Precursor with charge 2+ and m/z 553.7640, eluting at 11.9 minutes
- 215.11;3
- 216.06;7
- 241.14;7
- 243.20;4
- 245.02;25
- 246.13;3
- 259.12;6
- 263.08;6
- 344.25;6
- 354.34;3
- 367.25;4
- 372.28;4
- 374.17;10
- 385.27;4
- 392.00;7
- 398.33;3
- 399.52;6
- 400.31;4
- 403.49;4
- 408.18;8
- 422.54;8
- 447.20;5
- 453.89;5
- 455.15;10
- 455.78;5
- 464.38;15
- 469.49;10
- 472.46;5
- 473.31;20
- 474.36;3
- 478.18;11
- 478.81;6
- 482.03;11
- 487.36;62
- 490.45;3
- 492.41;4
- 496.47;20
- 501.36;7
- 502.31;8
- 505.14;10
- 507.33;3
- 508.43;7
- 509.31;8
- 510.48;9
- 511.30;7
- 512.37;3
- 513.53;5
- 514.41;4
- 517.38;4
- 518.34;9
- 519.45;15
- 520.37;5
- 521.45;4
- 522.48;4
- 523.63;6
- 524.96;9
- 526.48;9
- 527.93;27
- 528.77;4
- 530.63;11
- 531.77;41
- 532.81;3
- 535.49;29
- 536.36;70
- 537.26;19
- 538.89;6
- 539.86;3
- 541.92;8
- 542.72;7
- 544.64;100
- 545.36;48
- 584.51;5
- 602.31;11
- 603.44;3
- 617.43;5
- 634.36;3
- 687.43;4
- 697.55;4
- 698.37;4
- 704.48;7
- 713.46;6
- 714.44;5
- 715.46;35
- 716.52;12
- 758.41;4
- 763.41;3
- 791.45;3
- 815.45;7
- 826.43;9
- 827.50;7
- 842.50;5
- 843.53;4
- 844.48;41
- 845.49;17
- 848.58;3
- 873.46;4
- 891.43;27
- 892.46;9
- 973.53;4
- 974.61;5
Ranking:
1) SKKEEIEED (confidence 99%)
Error: -0.4 ppm | Matched intensity: 39% | Backbone bonds with an ion: 8 of 8 | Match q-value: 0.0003 | Protein: Preprotein translocase subunit YajC (yajC, A0AAX3H2M5) | Position in protein: 89-97 | Species: Clostridioides difficile | Measured neutral mass: 1105.513 Da
Matched peaks: y2-H2O 245.02, y2 263.08, b3 344.25, y3-H2O 374.17, b4 473.31, b4 isotope 474.36, b8++ 487.36, y4 505.14, y8++ 510.48, precursor-H2O++ 544.64, b5 602.31, b5 isotope 603.44, y5 634.36, b6 715.46, b6 isotope 716.52, y6 763.41, b7-H2O 826.43, b7 844.48, b7 isotope 845.49, y7-H2O 873.46, y7 891.43, y7 isotope 892.46, b8 973.53

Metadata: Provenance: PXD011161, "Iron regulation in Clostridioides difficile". Sampled organism(s): Clostridioides difficile 050-P50-2011. Sample conditions: material: cells (cytoplasmic proteome); genotype: wild type; treatment: high iron; dose: 15 µM iron; time: exponential growth phase; medium: Clostridium difficile minimal medium (CDMM). Proteins were cut into peptides with trypsin. Fragment spectra were generated by CID and measured on LTQ Orbitrap Elite. Fragment tolerance: 0.5 m/z.